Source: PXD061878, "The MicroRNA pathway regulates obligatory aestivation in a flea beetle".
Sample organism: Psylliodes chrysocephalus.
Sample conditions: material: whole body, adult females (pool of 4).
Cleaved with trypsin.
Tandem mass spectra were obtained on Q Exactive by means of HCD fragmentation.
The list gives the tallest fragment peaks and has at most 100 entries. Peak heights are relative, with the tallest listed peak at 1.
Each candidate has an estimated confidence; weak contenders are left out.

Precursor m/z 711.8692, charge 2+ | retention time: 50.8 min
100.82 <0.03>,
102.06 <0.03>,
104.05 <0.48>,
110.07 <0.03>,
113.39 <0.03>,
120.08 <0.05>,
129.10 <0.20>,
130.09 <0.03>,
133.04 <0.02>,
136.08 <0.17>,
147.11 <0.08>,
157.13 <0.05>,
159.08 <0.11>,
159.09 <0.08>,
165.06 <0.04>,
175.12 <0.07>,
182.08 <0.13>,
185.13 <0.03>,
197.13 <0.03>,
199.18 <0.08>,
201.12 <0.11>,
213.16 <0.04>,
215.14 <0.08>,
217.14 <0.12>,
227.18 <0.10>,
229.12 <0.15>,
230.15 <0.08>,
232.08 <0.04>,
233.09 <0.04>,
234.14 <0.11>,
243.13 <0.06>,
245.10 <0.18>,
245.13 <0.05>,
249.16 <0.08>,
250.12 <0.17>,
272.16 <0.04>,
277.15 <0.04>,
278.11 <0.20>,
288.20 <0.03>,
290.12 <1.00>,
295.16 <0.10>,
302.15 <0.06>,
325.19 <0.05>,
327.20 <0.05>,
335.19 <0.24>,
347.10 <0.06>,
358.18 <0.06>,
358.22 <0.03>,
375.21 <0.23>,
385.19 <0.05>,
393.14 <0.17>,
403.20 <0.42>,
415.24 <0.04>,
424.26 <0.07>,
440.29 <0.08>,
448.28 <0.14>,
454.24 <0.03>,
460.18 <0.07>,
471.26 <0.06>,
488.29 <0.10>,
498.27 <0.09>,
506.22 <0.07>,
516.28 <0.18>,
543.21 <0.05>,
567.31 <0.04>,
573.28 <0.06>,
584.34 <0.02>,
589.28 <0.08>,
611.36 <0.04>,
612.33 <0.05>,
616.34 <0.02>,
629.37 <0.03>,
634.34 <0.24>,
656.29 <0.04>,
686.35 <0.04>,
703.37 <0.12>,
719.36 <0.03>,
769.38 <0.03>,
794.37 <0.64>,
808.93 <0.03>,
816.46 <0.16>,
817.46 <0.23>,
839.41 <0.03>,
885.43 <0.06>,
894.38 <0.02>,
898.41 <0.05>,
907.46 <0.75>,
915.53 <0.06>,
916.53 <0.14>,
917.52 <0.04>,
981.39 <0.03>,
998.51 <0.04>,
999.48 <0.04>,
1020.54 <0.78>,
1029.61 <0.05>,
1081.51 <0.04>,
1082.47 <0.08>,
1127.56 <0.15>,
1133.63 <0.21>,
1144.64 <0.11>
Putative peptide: TGMILLC(+57.02)GEITSK, 0.99
Error: -1.4 ppm; Protein: S-adenosylmethionine synthase (PSYICH_LOCUS13499, A0A9P0D1E4); Protein positions: 71-83; Protein's organism: Psylliodes chrysocephalus; Residues the ladder does not order: T1-G2, G8-E9
Fragment annotation:
102.06: immonium E
104.05: immonium M
129.10: y(1)-H2O
130.09: y(1)-NH3
133.04: immonium C(cam)
147.11: y(1)
159.08: b(2)
197.13: IT-H2O internal
199.18: IL-CO internal
215.14: IT internal
217.14: MI-CO internal
227.18: IL internal
234.14: y(2)
243.13: EI internal
245.13: MI internal
290.12: b(3)
302.15: GMI internal
335.19: y(3)
347.10: C(+57.02)GE internal
375.21: a(4)
385.19: b(4)-H2O
403.20: b(4)
415.24: GMIL internal
448.28: y(4)
454.24: y(8)^2+
460.18: LC(+57.02)GE internal
488.29: a(5)
498.27: b(5)-H2O
516.28: b(5)
611.36: b(6)-H2O
629.37: b(6)
634.34: y(6)
794.37: y(7)
907.46: y(8)
1020.54: y(9)
1133.63: y(10)
Probable co-eluting peptide: NYDLVLSAQEIR [z=2] - y(1) 175.12, b(2) 278.11, y(2) 288.20, b(3) 393.14, b(4) 506.22, y(5) 616.34, y(6) 703.37, y(7) 816.46, y(8) 915.53